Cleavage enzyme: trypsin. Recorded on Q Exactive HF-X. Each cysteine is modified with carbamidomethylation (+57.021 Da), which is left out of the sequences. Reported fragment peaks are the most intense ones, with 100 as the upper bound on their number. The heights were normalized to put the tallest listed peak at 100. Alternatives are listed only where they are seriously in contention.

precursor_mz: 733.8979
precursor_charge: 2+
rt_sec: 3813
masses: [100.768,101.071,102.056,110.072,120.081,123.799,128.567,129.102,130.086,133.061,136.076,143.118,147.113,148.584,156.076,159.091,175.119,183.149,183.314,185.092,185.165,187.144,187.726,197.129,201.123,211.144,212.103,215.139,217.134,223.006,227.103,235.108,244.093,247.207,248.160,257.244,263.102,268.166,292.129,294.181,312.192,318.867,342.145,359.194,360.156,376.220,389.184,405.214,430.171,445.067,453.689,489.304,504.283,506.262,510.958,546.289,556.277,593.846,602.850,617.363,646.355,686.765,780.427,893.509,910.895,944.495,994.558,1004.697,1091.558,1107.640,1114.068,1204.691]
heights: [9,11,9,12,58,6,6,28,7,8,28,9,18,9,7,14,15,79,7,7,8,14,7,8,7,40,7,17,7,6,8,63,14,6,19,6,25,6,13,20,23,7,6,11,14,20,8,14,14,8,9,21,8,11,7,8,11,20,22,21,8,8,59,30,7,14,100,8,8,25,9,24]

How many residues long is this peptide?
12 amino acid residues.

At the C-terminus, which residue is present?
K, lysine.

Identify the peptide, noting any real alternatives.
DFPLTLYQIQTK
Chance of being right: 0.99

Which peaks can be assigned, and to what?
y1: 147.113
y2: 248.160
y3: 376.220
y4: 489.304
y5: 617.363
y6: 780.427
y7: 893.509
y8: 994.558
y9: 1107.640
y10: 1204.691
y10(2+): 602.850
b2: 263.102
b3: 360.156
y1-18: 129.102
y1-17: 130.086
y3-17: 359.194
y10-18(2+): 593.846
b3-18: 342.145
b5-18: 556.277
a2: 235.108
internal PL-28: 183.149
internal LT-28: 187.144
internal LT-18: 197.129
internal PL: 211.144
internal LT: 215.139
internal YQ: 292.129
internal PLT-18: 294.181
internal PLT: 312.192
internal LYQ: 405.214
internal TLYQ: 506.262
imm Q: 101.071
imm F: 120.081
imm Y: 136.076

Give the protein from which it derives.
Proline--tRNA ligase (proS, P9WFT9, Mycobacterium tuberculosis), residues 129 to 140.